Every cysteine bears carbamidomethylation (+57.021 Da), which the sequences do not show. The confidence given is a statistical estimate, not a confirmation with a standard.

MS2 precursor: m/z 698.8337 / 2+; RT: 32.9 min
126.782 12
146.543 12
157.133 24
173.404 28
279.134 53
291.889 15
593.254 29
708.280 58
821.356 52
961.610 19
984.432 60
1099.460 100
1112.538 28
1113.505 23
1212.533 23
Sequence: LAIDYLDTDSRD
Conf.: 0.99
Competing matches: none
Elemental formula: C59H93N15O24
Calculated monoisotopic mass: 1395.6518 Da
Intensity explained: 65%
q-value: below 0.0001
Taxon: Ferrimicrobium acidiphilum
Measured neutral mass: 1395.653 Da
Order taken from the database: L1-A2, T8-D12
Explained peaks: 1099.460 [y(9)]; 984.432 [y(8)]; 708.280 [y(6)]; 821.356 [y(7)]; 593.254 [y(5)]; 157.133 [a(2)]; 1212.533 [y(10)]

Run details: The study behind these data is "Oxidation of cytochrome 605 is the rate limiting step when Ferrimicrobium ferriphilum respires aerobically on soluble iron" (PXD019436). The sample comes from Ferrimicrobium acidiphilum DSM 19497. Conditions of this sample: run type: fraction series; strain: DSM 19497; material: cells; fraction: basic reverse phase fraction 06. Proteolysis: trypsin. Fragmentation: HCD; instrument: Orbitrap Fusion.